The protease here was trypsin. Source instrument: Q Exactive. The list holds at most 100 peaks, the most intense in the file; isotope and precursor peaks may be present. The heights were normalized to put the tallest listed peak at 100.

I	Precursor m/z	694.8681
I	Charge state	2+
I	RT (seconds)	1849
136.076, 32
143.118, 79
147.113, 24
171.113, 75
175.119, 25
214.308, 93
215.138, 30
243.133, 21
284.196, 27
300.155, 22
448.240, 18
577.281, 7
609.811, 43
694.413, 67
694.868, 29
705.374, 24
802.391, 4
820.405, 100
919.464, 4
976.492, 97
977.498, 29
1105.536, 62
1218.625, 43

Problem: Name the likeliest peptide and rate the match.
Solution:
1. AVLEGVN(+0.98)KETAEK 99%

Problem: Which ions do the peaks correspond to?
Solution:
y1+ +K: 147.113
y4+ +TAE: 448.240
y5+ +E: 577.281
y6+ +K: 705.374
y7+ +N(+0.98): 820.405
y8+ +V: 919.464
y9+ +G: 976.492
y10+ +E: 1105.536
y11+ +L: 1218.625
y11++: 609.811
b2+ +AV: 171.113
b3+ +L: 284.196
y7-H2O+: 802.391
a2+: 143.118
precursor++: 694.868
internal LE-CO: 215.138
internal LE: 243.133
internal LEG: 300.155
y9+ isotope: 977.498

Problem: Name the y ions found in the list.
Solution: y1, y4, y5, y6, y7, y8, y9, y10 and y11.

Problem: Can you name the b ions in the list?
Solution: b2 and b3.